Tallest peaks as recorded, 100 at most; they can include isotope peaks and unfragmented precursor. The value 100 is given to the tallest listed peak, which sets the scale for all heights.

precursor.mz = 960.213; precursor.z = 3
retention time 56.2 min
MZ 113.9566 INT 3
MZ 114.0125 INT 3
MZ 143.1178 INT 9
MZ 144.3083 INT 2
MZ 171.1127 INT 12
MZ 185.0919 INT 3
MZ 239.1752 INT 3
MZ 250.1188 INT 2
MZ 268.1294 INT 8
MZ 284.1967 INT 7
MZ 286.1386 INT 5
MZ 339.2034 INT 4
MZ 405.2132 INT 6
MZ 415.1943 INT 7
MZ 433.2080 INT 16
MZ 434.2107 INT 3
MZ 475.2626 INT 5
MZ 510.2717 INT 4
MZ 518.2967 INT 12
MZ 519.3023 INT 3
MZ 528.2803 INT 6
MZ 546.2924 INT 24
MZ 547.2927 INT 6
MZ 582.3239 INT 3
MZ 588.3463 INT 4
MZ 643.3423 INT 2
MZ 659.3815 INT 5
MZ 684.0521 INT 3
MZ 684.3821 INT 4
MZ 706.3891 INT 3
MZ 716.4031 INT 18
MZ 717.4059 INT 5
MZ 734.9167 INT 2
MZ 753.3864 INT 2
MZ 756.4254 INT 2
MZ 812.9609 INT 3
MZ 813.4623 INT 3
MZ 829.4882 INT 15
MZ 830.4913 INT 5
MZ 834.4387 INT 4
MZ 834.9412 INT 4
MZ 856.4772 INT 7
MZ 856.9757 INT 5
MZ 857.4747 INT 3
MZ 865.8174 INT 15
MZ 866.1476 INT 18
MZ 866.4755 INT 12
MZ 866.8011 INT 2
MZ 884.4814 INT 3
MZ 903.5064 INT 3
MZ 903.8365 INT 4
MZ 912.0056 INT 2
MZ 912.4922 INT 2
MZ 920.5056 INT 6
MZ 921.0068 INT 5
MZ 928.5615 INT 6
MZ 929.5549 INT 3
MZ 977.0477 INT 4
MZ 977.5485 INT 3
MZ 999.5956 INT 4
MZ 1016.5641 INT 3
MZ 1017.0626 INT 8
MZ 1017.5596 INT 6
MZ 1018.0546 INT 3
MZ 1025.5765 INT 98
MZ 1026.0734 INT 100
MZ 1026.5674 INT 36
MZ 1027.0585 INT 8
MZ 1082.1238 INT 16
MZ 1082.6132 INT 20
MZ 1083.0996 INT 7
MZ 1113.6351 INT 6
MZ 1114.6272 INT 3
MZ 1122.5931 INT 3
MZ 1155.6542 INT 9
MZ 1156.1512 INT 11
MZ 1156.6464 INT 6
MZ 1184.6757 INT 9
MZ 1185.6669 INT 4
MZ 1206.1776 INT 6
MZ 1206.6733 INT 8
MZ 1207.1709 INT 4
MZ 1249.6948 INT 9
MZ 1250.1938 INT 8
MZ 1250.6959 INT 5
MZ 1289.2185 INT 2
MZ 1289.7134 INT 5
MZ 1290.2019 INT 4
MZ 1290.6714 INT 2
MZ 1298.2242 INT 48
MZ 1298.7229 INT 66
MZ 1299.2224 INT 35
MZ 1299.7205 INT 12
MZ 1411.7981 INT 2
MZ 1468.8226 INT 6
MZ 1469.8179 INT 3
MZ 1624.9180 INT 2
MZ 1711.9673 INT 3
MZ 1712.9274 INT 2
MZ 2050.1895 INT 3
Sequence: GIIPSTFLPLQSGVGNIANAVLGALGRDK
Conf.: 99%
Lower-ranked matches: none close
Elemental formula: C129H216N36O38 | Theoretical neutral mass: 2877.6076 Da | Share of listed intensity explained: 85% | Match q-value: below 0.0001 | Taxon: Akkermansia muciniphila | Order not fixed by the main ion series: G1-I2, G13-V14, N16-I17, V21-G23, G26-K29
Annotation: 1026.0734 y21(2+) isotope; 1025.5765 y21(2+); 1298.7229 y26(2+) isotope; 1298.2242 y26(2+); 1026.5674 y21(2+) 2nd isotope; 1299.2224 y26(2+) 2nd isotope; 546.2924 internal PSTFL; 866.1476 y26(3+) isotope; 716.4031 b7; 1082.1238 y22(2+); 433.2080 internal PSTF; 829.4882 b8; 865.8174 y26(3+); 866.4755 y26(3+) 2nd isotope; 1299.7205 y26(2+) 3rd isotope; 171.1127 b2; 1156.1512 y23(2+) isotope; 143.1178 a2; 1249.6948 y25(2+); 1155.6542 y23(2+); 1184.6757 y12; 1017.0626 y21-NH3(2+); 1206.6733 y24(2+) isotope; 1250.1938 y25(2+) isotope; 268.1294 internal PST-H2O; 856.4772 y18(2+); 284.1967 b3; 920.5056 y19(2+); 1156.6464 y23(2+) 2nd isotope; 1017.5596 y21-NH3(2+) isotope; 928.5615 y9; 1113.6351 y11; 1206.1776 y24(2+); 1468.8226 y15; 547.2927 internal PSTFL isotope; 830.4913 b8 isotope; 1289.7134 y26-NH3(2+); 717.4059 b7 isotope; 856.9757 y18(2+) isotope; 1250.6959 y25(2+) 2nd isotope; 475.2626 y4; 659.3815 y6; 286.1386 internal PST; 921.0068 y19(2+) isotope; 339.2034 internal PLQ; 903.8365 y27(3+) isotope; 1207.1709 y24(2+) 2nd isotope; 977.0477 y20(2+); 999.5956 y10; 588.3463 y5; 903.5064 y27(3+); 185.0919 internal PS; 1018.0546 y21-NH3(2+) 2nd isotope; 1016.5641 y21-H2O(2+); 1469.8179 y15 isotope; 813.4623 y17(2+) isotope; 434.2107 internal PSTF isotope; 1711.9673 y18; 812.9609 y17(2+); 582.3239 internal PLQSGV; 977.5485 y20(2+) isotope; 857.4747 y18(2+) 2nd isotope; 1624.9180 y17; 1411.7981 y14; 912.0056 y19-NH3(2+); 643.3423 internal PSTFLP; 1289.2185 y26-H2O(2+); 734.9167 y15(2+)

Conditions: The sample originates from Akkermansia muciniphila ATCC BAA-835. Experimental condition: strain: MucT (ATCC BAA-835); material: cells; medium: basal medium; treatment: vehicle control; time: 21 h. The peptides result from digestion with trypsin. Instrument: Orbitrap Exploris 480, HCD.